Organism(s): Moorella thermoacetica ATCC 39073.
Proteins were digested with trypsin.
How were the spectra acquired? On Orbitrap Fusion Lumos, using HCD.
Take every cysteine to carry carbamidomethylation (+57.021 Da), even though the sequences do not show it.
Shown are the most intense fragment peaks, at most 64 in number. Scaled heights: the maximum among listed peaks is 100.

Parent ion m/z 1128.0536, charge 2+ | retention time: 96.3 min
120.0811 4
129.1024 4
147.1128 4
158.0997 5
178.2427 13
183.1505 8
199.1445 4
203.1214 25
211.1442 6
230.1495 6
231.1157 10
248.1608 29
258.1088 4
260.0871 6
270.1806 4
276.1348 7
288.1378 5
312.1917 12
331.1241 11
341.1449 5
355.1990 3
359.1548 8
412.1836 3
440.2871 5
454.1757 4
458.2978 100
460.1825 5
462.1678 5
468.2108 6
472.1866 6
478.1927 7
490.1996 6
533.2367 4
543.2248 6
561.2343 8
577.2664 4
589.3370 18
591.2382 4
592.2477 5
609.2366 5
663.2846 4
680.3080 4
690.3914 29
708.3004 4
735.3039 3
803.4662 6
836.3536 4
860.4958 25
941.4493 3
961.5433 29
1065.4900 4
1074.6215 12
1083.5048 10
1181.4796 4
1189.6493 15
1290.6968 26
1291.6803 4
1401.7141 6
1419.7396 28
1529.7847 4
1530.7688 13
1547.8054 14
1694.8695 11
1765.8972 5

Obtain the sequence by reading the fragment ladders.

The precursor is at m/z 1128.0536, its charge is 2+, and its neutral mass is 2254.093 Da.

y ions: C-terminus first, starting mass water plus a proton (19.018):
y1 147.1128: +128.0950 = K
y2 248.1608: +101.0480 = T
y4 458.2978: +210.1370 = a mass that would fit L/I + P
y5 589.3370: +131.0392 = M
y6 690.3914: +101.0544 = T
y7 803.4662: +113.0748 = L/I
y8 860.4958: +57.0296 = G
y9 961.5433: +101.0475 = T
y10 1074.6215: +113.0782 = L/I
y11 1189.6493: +115.0278 = D
y12 1290.6968: +101.0475 = T
y13 1419.7396: +129.0428 = E
y14 1547.8054: +128.0658 = Q
y15 1694.8695: +147.0641 = F
y16 1765.8972: +71.0277 = A
Final y -> MH+: 489.20 = a stretch of undetermined residues

Take a proton (1.007) as the start and read the b series from the N-terminus:
b2 231.1157: +230.1084 = a mass that would fit E + T, or M + V
b3 288.1378: +57.0221 = G
b5 490.1996: +202.0618 = a mass that would fit A + M, or D + S
b6 561.2343: +71.0347 = A
b7 708.3004: +147.0661 = F
b8 836.3536: +128.0532 = Q
b ion 1181.4796: +345.1260 = a stretch of undetermined residues

Partial sequence: [gap 230.1084]G[gap 202.0618]AFQETDLTGLTM[gap 210.1370]TK. Mass does not tell L from I, so L stands for either.

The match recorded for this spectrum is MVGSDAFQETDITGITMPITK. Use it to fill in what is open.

Gap 230.1084 -> MV (230.109)
Gap 202.0618 -> SD (202.059)
Gap 210.1370 -> PI (210.137)
Peptide mass: 2254.086 Da (calculated).

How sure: very strong
Fragment matches: imm. F 120.0811; y1-H2O 129.1024; y1 147.1128; int PI-CO 183.1505; a2 203.1214; int PI 211.1442; y2-H2O 230.1495; b2 231.1157; y2 248.1608; int QE 258.1088; int GSD 260.0871; int FQ 276.1348; b3 288.1378; int PIT 312.1917; int GSDA 331.1241; int QET-H2O 341.1449; int QET 359.1548; y4-H2O 440.2871; y4 458.2978; b5-H2O 472.1866; b5 490.1996; a6 533.2367; b6-H2O 543.2248; b6 561.2343; y5 589.3370; a7 680.3080; y6 690.3914; b7 708.3004; y7 803.4662; b8 836.3536; y8 860.4958; y9 961.5433; y10 1074.6215; b11 1181.4796; y11 1189.6493; y12 1290.6968; y13 1419.7396; y14-H2O 1529.7847; y14-NH3 1530.7688; y14 1547.8054; y15 1694.8695; y16 1765.8972